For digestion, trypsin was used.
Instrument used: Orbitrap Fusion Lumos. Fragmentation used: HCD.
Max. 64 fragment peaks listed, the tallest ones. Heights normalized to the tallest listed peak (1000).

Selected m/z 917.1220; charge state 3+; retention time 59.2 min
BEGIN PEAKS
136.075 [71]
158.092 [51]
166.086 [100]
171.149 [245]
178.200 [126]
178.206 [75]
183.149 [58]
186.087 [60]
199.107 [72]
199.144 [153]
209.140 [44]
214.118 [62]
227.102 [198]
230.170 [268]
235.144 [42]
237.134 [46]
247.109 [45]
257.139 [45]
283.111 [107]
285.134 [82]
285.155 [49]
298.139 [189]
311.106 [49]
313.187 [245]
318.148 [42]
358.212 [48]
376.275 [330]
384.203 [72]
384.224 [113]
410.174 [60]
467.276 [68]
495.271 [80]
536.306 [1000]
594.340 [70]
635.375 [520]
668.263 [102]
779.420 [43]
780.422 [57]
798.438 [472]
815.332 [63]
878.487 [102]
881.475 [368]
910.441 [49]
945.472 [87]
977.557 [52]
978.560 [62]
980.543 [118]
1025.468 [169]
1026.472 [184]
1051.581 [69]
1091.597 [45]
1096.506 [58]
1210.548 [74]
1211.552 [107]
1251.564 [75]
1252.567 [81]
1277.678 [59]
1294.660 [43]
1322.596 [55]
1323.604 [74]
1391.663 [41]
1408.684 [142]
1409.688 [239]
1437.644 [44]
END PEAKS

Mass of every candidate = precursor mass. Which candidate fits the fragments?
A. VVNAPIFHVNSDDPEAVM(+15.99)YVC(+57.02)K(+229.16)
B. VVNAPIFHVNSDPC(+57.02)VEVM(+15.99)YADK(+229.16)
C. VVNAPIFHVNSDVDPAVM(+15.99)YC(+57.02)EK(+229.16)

Answer: A

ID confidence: secure, 99%
Fragment annotation:
136.08: Imm-Y
158.09: NA-CO internal
171.15: a2
186.09: NA internal
199.11: PE-CO internal
199.14: b2
209.14: HV-CO internal
214.12: VN internal
227.10: PE internal
230.17: tag ion
237.13: HV internal
247.11: VM(+15.99) internal
257.14: FH-CO internal
283.11: M(+15.99)Y-CO internal
285.13: FH internal
285.16: VNA internal
298.14: PEA internal
311.11: M(+15.99)Y internal
313.19: b3
318.15: AVM(+15.99) internal
358.21: PIF internal
376.28: y1
384.20: FHV internal
384.22: b4
410.17: VM(+15.99)Y internal
495.27: PIFH internal
536.31: y2
594.34: PIFHV internal
635.38: y3
780.42: y4-H2O
798.44: y4
878.49: b8
881.48: y5-CH4SO
945.47: y5
977.56: b9
978.56: b9 M+1
980.54: y6-CH4SO
1051.58: y7-CH4SO
1091.60: b10
1277.68: y9-CH4SO
1391.66: b13-NH3
1408.68: b13
1409.69: b13 M+1